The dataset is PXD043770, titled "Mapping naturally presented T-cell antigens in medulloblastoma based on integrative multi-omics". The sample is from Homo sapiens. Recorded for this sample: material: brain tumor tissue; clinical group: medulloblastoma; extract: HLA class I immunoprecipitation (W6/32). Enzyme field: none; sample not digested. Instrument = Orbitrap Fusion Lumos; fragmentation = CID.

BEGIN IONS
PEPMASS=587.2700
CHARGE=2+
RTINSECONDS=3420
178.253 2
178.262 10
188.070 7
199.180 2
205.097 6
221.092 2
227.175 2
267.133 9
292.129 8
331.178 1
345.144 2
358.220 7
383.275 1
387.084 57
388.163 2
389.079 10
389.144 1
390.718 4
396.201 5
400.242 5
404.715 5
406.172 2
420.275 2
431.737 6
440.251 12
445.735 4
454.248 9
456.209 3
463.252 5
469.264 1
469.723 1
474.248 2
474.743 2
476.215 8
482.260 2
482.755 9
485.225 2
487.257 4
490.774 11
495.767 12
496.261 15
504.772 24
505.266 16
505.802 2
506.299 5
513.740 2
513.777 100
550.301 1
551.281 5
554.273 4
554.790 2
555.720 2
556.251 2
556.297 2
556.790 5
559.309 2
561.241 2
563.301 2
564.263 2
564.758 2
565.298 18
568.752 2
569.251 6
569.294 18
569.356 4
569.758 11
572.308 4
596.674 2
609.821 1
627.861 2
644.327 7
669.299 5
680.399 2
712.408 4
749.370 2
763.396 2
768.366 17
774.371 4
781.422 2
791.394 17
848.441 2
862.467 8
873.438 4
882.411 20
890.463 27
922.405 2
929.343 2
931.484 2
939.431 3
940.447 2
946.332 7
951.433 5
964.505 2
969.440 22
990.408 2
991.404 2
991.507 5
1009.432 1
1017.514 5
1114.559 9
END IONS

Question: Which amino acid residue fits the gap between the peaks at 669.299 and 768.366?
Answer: The observed gap, 99.067, agrees with the residue mass of valine (V), 99.068.

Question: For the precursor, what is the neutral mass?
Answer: 1172.525 Da [(m/z − 1.00728) × 2].

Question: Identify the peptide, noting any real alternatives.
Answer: FSYRDVNSW
Reliability: confident, 99%
Other candidates: none close

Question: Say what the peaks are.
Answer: 969.440 [b8]; 882.411 [b7]; 768.366 [b6]; 292.129 [y2]; 476.215 [b8-H2O(2+)]; 205.097 [y1]; 669.299 [b5]; 951.433 [b8-H2O]; 554.273 [b4]; 939.431 [y7]; 388.163 [y3-H2O]; 922.405 [y7-NH3]; 406.172 [y3]; 485.225 [b8(2+)]; 513.740 [y8(2+)]; 389.144 [y3-NH3]; 1009.432 [y8-NH3]

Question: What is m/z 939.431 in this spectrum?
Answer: The ion observed at m/z 939.431 is y7. It represents the last 7 residues (YRDVNSW), charge 1+.

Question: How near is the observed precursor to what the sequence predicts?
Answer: Calc. m/z 587.2698, error +0.3 ppm.